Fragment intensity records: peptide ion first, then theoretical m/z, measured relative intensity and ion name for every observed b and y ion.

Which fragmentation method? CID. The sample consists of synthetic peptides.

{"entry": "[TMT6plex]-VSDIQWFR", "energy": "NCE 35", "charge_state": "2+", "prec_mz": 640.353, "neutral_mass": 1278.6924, "peak_list": {"322.187": [2, "y2"], "329.239": [9, "b1"], "416.271": [5, "b2"], "508.267": [4, "y3"], "531.298": [99, "b3"], "644.382": [4, "b4"], "749.409": [100, "y5"], "772.440": [36, "b5"], "864.436": [4, "y6"], "951.468": [21, "y7"], "958.520": [17, "b6"], "1105.588": [10, "b7"]}}

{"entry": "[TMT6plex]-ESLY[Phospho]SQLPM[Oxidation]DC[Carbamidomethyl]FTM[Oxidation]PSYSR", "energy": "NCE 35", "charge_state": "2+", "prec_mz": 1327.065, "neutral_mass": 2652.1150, "peak_list": {"425.214": [2, "y3"], "446.245": [4, "b2"], "559.329": [6, "b3"], "609.299": [33, "y5"], "756.334": [6, "y6"], "802.359": [10, "b4"], "857.382": [4, "y7"], "889.391": [3, "b5"], "1004.451": [4, "y8"], "1017.449": [32, "b6"], "1130.533": [100, "b7"], "1147.962": [4, "y18^2+"], "1164.481": [56, "y9"], "1227.586": [4, "b8"], "1279.508": [9, "y10"], "1374.621": [4, "b9"], "1426.544": [7, "y11"], "1489.648": [42, "b10"], "1523.596": [56, "y12"], "1636.680": [9, "y13"], "1649.679": [2, "b11"], "1764.739": [2, "y14"], "1796.747": [4, "b12"], "1851.771": [5, "y15"], "1897.795": [1, "b13"]}}

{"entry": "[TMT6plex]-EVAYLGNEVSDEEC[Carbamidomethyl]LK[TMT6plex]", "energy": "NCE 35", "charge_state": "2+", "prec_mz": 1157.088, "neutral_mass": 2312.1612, "peak_list": {"359.213": [24, "b1"], "376.276": [20, "y1"], "458.281": [36, "b2"], "489.360": [9, "y2"], "529.318": [69, "b3"], "649.390": [28, "y3"], "692.382": [90, "b4"], "778.433": [23, "y4"], "805.466": [69, "b5"], "811.401": [2, "y12^2+"], "862.487": [25, "b6"], "892.932": [1, "y13^2+"], "907.476": [72, "y5"], "976.530": [22, "b7"], "1022.503": [20, "y6"], "1105.573": [52, "b8"], "1109.535": [74, "y7"], "1204.641": [35, "b9"], "1208.603": [44, "y8"], "1291.673": [11, "b10"], "1337.646": [20, "y9"], "1406.700": [57, "b11"], "1451.689": [24, "y10"], "1508.710": [100, "y11"], "1535.743": [13, "b12"], "1621.794": [48, "y12"], "1664.785": [14, "b13"], "1784.857": [27, "y13"], "1824.816": [5, "b14"], "1855.895": [22, "y14"], "1937.900": [12, "b15"], "1954.963": [13, "y15"]}}

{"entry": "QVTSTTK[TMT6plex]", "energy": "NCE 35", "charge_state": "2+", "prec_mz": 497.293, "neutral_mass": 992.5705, "peak_list": {"228.134": [27, "b2"], "329.182": [9, "b3"], "333.205": [3, "y4^2+"], "376.276": [70, "y1"], "383.729": [19, "y5^2+"], "416.214": [6, "b4"], "433.263": [7, "y6^2+"], "477.323": [100, "y2"], "517.262": [11, "b5"], "578.371": [32, "y3"], "618.309": [9, "b6"], "665.403": [26, "y4"], "766.451": [75, "y5"], "865.519": [2, "y6"]}}

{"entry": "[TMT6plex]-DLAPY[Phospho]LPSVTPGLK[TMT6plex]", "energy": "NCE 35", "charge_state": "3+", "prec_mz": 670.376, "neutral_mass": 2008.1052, "peak_list": {"322.221": [55, "y4^2+"], "345.197": [1, "b1"], "372.744": [45, "y5^2+"], "376.276": [28, "y1"], "422.279": [5, "y6^2+"], "458.281": [3, "b2"], "465.795": [3, "y7^2+"], "489.360": [10, "y2"], "514.321": [14, "y8^2+"], "529.318": [15, "b3"], "546.381": [17, "y3"], "570.863": [6, "y9^2+"], "626.371": [13, "b4"], "643.434": [100, "y4"], "740.904": [3, "y11^2+"], "744.482": [41, "y5"], "776.423": [2, "y12^2+"], "843.550": [6, "y6"], "869.401": [10, "b5"], "930.582": [2, "y7"], "982.485": [44, "b6"], "1027.635": [2, "y8"], "1079.538": [1, "b7"], "1166.570": [5, "b8"], "1265.638": [9, "b9"], "1366.686": [11, "b10"]}}

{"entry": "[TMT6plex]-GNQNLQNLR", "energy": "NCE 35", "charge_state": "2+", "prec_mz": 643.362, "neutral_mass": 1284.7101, "peak_list": {"287.192": [17, "b1"], "288.203": [13, "y2"], "401.235": [33, "b2"], "402.246": [25, "y3"], "500.270": [8, "y8^2+"], "529.293": [60, "b3"], "530.305": [44, "y4"], "756.420": [100, "b5"], "757.432": [67, "y6"], "884.479": [90, "b6"], "885.490": [60, "y7"], "998.522": [75, "b7"], "999.533": [58, "y8"], "1111.606": [75, "b8"]}}

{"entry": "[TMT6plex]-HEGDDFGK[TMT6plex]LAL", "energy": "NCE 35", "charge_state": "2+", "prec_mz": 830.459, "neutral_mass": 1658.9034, "peak_list": {"365.755": [1, "y5^2+"], "367.229": [16, "b1"], "496.272": [20, "b2"], "496.803": [4, "y7^2+"], "553.293": [3, "b3"], "554.316": [1, "y8^2+"], "647.348": [2, "y10^2+"], "668.320": [53, "b4"], "673.481": [60, "y4"], "729.393": [76, "b9^2+"], "730.502": [15, "y5"], "764.912": [100, "b10^2+"], "783.347": [67, "b5"], "877.571": [64, "y6"], "930.415": [6, "b6"], "987.437": [2, "b7"], "992.598": [46, "y7"], "1107.625": [3, "y8"], "1164.646": [36, "y9"], "1293.689": [19, "y10"]}}